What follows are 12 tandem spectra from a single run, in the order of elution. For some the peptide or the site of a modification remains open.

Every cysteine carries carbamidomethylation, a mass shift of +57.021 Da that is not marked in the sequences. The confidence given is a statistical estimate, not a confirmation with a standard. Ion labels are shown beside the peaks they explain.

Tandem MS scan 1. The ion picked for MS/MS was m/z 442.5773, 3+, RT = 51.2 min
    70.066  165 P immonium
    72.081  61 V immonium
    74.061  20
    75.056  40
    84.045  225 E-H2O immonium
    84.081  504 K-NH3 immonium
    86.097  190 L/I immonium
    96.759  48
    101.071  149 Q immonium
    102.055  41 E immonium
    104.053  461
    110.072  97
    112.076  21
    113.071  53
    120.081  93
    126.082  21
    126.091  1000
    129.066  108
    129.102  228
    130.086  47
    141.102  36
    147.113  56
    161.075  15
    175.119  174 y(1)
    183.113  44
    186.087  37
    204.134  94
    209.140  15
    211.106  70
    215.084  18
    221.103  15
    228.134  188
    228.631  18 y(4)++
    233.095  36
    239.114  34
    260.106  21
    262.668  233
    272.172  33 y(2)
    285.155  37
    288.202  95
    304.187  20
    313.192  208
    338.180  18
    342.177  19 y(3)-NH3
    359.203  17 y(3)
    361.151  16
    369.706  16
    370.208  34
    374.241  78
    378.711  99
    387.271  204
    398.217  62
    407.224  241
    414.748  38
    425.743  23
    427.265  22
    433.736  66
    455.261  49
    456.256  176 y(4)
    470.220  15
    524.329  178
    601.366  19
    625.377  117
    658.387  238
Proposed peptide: KISVEGQQPSPR (confidence 0.45); anything else (confidence 0.55)
Neutral mass: 1324.710 Da

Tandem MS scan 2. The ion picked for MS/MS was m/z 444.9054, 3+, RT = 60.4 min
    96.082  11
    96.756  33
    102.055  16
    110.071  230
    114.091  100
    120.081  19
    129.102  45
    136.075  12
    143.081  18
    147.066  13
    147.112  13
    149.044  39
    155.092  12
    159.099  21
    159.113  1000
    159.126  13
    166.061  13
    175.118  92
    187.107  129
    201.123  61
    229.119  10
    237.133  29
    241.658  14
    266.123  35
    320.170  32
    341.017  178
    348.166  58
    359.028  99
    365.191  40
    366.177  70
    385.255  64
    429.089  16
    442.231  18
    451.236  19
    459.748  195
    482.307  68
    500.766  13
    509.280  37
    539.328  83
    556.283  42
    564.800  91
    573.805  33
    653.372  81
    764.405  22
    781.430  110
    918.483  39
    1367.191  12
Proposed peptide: no peptide assigned
Neutral mass: 1331.694 Da

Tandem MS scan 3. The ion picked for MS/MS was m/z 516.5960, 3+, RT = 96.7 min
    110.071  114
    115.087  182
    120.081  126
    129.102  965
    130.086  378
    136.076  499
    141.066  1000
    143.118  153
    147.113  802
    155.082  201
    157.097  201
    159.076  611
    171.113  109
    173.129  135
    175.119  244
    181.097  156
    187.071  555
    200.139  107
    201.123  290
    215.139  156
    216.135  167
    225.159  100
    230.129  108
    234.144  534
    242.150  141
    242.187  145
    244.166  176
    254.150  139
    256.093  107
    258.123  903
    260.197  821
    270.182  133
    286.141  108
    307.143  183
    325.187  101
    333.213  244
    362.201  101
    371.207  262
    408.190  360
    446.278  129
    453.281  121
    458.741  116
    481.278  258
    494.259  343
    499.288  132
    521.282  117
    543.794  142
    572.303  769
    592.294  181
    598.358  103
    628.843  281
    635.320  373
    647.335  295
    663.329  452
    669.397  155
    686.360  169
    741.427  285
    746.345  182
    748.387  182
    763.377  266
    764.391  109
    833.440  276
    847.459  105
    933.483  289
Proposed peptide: unidentified
Neutral mass: 1546.766 Da

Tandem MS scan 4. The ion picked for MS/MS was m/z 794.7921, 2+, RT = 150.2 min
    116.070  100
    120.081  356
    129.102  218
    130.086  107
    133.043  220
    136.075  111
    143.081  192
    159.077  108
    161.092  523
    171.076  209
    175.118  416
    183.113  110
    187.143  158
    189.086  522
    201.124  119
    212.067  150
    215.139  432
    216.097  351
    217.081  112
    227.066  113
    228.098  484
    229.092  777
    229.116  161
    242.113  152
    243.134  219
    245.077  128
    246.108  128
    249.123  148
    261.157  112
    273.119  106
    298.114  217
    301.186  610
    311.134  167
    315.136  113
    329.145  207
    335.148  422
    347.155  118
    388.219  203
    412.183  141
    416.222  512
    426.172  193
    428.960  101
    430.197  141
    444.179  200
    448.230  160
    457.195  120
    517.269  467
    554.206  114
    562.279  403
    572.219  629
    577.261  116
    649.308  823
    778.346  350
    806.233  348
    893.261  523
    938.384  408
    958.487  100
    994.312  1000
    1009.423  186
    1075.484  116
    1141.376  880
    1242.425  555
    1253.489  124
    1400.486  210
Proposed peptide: unassigned
Neutral mass: 1587.570 Da
A peptide near this m/z would explain some peaks: NNSQPTEEDIEDACESNLCR, 3+, precursor 794.33. Ions: 175.12 -> y(1), 229.09 -> b(2), 335.15 -> y(2), 562.28 -> y(4), 649.31 -> y(5), 778.35 -> y(6), 938.38 -> y(7), 1009.42 -> y(8), 1253.49 -> y(10)

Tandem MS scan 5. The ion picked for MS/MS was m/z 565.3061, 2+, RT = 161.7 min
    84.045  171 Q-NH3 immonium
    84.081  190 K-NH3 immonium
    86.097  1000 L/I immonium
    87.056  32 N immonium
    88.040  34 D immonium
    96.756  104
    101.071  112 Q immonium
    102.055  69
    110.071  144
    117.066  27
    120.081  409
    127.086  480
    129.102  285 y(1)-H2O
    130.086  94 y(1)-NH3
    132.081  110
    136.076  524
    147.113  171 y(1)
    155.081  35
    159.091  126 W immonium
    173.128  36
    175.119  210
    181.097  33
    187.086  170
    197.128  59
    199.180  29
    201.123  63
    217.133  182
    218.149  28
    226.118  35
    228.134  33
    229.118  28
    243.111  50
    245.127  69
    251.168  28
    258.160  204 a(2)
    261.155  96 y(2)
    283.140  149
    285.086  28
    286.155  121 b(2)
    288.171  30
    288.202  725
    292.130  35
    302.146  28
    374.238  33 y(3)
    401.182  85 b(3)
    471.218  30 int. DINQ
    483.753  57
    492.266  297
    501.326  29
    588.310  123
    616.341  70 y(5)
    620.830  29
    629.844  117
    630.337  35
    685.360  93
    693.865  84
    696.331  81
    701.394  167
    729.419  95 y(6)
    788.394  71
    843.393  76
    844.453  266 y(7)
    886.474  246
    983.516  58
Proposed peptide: VWDINQLNK (confidence 0.80); anything else (confidence 0.20)
Neutral mass: 1128.598 Da
Likely also present: FPGQLNADLR, 2+, precursor 565.80. Ions: 175.12 -> y(1), 245.13 -> b(2), 288.20 -> y(2), 588.31 -> y(5), 701.39 -> y(6), 843.39 -> b(8), 886.47 -> y(8)

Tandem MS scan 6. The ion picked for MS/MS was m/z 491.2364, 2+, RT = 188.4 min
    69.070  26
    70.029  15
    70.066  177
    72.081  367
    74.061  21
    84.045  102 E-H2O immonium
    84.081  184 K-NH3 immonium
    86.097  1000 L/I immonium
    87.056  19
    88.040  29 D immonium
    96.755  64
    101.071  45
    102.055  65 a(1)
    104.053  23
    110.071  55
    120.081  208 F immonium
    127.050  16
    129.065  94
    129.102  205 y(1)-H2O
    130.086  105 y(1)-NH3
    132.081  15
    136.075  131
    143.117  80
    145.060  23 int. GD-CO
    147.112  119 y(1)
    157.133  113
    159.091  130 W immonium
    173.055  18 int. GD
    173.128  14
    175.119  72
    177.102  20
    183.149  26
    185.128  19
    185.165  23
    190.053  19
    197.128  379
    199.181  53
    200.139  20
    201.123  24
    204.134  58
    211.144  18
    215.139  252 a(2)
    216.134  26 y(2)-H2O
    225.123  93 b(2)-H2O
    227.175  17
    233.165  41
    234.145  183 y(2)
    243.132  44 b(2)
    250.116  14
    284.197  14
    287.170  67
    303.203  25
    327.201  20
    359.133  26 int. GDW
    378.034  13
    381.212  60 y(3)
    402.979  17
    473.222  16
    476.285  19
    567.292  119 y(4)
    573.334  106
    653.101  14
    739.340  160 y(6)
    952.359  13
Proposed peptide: EIGDWFSK (confidence 0.90)
Molecular formula: C46H64N10O14
Monoisotopic mass: 980.4603 Da
Explained intensity: 57%
Source protein: MOSC domain-containing protein (TRIADDRAFT_24819, B3RWG5)
Neutral mass: 980.458 Da

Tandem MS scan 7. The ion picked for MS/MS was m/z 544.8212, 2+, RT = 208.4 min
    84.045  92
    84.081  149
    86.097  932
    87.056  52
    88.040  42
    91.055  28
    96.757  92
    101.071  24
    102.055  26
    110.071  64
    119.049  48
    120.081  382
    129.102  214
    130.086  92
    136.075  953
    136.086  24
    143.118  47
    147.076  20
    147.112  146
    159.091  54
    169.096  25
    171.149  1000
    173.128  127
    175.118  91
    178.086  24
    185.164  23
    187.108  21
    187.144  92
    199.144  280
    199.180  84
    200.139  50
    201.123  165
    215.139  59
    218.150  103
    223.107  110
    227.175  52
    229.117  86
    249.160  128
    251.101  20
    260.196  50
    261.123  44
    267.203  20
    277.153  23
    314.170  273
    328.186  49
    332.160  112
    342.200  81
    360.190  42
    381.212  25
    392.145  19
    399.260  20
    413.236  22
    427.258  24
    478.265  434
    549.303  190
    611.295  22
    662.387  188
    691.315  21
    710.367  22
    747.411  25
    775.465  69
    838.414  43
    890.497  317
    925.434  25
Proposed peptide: no reliable match
Neutral mass: 1087.628 Da

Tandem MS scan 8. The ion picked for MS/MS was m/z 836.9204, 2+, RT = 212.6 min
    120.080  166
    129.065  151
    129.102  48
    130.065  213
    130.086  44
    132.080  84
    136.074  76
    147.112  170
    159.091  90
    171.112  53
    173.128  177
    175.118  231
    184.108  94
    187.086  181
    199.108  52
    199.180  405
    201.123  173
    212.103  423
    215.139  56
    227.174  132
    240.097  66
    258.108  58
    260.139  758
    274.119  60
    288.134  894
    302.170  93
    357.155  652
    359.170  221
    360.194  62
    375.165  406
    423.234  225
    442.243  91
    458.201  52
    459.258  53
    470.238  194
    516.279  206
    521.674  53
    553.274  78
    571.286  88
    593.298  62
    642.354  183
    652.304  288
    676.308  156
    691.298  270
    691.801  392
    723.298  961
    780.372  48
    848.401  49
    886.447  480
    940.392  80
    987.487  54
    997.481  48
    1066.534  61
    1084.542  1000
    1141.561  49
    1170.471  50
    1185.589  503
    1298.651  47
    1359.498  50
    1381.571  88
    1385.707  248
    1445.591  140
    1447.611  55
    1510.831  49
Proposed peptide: no reliable match
Neutral mass: 1671.826 Da

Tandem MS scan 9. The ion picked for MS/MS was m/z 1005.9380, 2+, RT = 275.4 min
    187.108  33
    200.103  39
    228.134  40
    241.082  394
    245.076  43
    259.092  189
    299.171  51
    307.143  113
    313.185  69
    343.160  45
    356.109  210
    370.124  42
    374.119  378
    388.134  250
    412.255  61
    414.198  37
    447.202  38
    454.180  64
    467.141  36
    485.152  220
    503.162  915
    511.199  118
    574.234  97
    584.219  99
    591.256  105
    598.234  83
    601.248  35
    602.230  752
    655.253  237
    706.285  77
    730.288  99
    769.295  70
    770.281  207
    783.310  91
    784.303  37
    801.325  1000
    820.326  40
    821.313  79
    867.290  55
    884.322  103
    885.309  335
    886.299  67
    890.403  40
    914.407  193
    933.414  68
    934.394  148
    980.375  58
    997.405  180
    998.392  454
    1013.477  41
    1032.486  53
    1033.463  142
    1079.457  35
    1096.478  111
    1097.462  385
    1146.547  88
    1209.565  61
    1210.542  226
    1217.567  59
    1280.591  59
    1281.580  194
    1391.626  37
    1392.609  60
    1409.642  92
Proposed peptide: none found
Neutral mass: 2009.861 Da

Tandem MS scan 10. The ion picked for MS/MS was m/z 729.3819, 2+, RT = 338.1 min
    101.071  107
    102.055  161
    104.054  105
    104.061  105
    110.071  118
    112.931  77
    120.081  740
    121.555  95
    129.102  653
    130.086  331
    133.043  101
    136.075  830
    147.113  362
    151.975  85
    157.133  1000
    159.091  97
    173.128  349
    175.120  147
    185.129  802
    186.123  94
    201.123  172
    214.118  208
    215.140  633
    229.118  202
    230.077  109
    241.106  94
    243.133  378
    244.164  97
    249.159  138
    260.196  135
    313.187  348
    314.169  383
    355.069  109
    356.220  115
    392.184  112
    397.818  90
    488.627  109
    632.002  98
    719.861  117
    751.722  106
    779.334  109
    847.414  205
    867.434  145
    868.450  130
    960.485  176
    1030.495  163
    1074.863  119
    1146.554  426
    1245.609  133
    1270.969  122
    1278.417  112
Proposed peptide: unassigned
Neutral mass: 1456.749 Da

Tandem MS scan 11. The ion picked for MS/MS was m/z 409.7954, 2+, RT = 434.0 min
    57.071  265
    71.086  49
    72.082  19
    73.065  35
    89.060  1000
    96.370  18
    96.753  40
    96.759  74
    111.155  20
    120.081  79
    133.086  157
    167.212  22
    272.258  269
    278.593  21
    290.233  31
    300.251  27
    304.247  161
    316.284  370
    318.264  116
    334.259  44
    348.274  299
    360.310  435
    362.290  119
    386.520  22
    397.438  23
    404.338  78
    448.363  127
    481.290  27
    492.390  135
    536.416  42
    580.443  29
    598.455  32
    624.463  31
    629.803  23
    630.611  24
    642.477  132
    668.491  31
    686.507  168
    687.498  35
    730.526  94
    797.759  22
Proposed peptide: none found
Neutral mass: 817.576 Da

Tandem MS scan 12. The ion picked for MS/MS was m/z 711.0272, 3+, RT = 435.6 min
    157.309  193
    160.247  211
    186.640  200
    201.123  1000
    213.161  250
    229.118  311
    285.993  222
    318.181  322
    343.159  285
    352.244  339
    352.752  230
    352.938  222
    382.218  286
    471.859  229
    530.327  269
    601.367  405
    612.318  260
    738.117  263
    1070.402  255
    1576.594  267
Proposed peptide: unassigned
Neutral mass: 2130.060 Da

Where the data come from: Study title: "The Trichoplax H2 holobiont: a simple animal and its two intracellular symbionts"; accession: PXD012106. The sample under study is from Trichoplax sp. H2. Proteins were subjected to digestion with trypsin. How were the spectra acquired? On Q Exactive, using HCD.